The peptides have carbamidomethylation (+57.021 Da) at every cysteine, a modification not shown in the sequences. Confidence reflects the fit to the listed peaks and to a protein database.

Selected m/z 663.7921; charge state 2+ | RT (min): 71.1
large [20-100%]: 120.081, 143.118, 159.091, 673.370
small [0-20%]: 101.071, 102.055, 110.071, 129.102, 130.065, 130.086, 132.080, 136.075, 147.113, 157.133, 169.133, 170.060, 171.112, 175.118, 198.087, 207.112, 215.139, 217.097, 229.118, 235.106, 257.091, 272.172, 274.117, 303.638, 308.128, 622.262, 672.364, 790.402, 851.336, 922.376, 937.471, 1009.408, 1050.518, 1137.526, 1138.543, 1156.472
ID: GLFSANDWQ[+0.9840]CK
Confidence: fairly high, 85%
Runners-up: GLFSAN[+0.9840]DWQCK, very low, 10%
Too few site-determining ions to place the modification firmly.
Modified residues: deamidation on Q9 | Calculated monoisotopic mass: 1325.5710 Da | Cleavages seen: 6 of 10 | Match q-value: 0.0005 | Protein: Zinc finger Ran-binding domain-containing protein 2 (ZRANB2, O95218) | Order taken from the database: G1-L2, N6-D7, W8-C10
Peak annotations for the leading candidate: immonium F at 120.081, immonium W at 159.091, a2 at 143.118, y1 at 147.113, y1-H2O at 129.102, FS internal at 235.106, b2 at 171.112, y8 at 1009.408, y7 at 922.376, y4 at 622.262, FS-CO internal at 207.112, y1-NH3 at 130.086, y6 at 851.336, y9 at 1156.472, FS-H2O internal at 217.097

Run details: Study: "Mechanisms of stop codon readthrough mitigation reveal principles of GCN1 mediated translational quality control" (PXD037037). Organisms in this study: Caenorhabditis elegans and Homo sapiens. Digestion of the proteins employed trypsin. Peptides were fragmented with HCD and the spectra were recorded on Q Exactive HF.